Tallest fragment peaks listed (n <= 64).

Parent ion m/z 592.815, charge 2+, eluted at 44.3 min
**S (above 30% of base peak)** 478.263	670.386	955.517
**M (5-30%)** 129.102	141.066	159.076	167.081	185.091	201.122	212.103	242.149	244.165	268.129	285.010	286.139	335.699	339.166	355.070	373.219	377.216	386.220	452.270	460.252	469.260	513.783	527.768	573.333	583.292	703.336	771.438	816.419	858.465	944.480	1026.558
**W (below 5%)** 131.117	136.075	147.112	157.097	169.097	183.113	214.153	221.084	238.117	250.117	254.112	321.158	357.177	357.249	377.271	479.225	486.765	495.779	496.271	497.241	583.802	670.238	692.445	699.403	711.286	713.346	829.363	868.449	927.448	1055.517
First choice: ASAPSTPLSPTR
Probability: 99%
Mods: none
Molecular formula: C50H85N15O18
Calculated mass: 1183.6197 Da
Explained intensity: 73%
Bonds covered: 8 of 11
Protein match: Lamin-B1 (Lmnb1, A0A8C2QNY5)
Residues: 15-26
Residues the ladder does not order: A1-S2, P10-R12
Interpreted peaks:
- 373.22: y3
- 460.25: y4
- 573.33: y5
- 670.39: y6
- 335.70: y6²⁺
- 771.44: y7
- 386.22: y7²⁺
- 858.47: y8
- 955.52: y9
- 478.26: y9²⁺
- 1026.56: y10
- 513.78: y10²⁺
- 159.08: b2
- 377.22: y7-H2O²⁺
- 469.26: y9-H2O²⁺
- 141.07: b2-H2O
- 212.10: b3-H2O
- 497.24: b6-H2O
- 583.80: prec-H2O²⁺
- 157.10: int. PS-CO
- 167.08: int. PS-H2O
- 169.10: int. AP
- 183.11: int. LS-H2O
- 185.09: int. PS
- 201.12: int. LS
- 268.13: int. PST-H2O
- 286.14: int. PST
- 357.18: int. APST

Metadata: The material is from Cricetulus griseus. Recorded for this sample: strain: CHO-K1 (monoclonal antibody producing); material: cells; medium: SFM-II; treatment: temperature shift to 31 °C. Digested with trypsin. Tandem mass spectra were obtained on Orbitrap Eclipse by means of HCD fragmentation.